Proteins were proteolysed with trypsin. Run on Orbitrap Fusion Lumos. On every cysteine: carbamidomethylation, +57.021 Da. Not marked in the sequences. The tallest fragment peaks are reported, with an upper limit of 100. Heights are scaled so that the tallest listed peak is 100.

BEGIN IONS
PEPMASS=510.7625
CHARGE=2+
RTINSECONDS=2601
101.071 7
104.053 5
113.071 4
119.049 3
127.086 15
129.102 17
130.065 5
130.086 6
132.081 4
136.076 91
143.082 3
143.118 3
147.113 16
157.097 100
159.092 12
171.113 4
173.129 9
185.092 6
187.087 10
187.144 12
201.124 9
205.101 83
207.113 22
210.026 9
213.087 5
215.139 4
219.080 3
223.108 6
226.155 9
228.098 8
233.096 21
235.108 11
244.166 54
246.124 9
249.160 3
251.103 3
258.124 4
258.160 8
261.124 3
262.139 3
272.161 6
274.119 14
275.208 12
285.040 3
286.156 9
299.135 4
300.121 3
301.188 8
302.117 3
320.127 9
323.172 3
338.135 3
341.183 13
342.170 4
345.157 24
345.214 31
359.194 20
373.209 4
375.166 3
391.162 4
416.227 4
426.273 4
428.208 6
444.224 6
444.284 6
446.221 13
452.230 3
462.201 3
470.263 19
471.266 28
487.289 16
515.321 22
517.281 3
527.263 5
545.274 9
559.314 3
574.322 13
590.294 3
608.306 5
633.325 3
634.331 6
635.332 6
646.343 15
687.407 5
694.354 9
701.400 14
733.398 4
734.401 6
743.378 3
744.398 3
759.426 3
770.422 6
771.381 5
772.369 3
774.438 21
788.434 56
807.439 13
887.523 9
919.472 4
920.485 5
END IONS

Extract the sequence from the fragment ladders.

Precursor at m/z 510.7625 and 2+, hence neutral mass 1019.510 Da.

y ions in order from the C-terminus, measured from water plus a proton (19.018):
y1 147.113: +128.095 = K
y2 244.166: +97.053 = P
y3 345.214: +101.048 = T
y4 444.284: +99.070 = V
y5 515.321: +71.037 = A
y6 701.400: +186.079 = W
y7 788.434: +87.034 = S
y8 919.472: +131.038 = M
Final y -> MH+: 101.05 = T

b series, N-terminal end first, starting from the mass of a proton (1.007):
b2 233.096: +232.089 = possibly M + T (order not shown)
b3 320.127: +87.031 = S

Match = TMSWAVTPK, mass (calc.) = 1019.511 Da.

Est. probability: 0.99
Peak annotations: 147.11 = y1, 244.17 = y2, 345.21 = y3, 444.28 = y4, 515.32 = y5, 258.16 = y5++, 701.40 = y6, 788.43 = y7, 919.47 = y8, 233.10 = b2, 320.13 = b3, 129.10 = y1-H2O, 130.09 = y1-NH3, 226.16 = y2-H2O, 426.27 = y4-H2O, 249.16 = y5-H2O++, 770.42 = y7-H2O, 302.12 = b3-H2O, 205.10 = a2, 272.16 = internal AVT, 345.16 = internal SWA, 444.22 = internal SWAV, 104.05 = imm M, 159.09 = imm W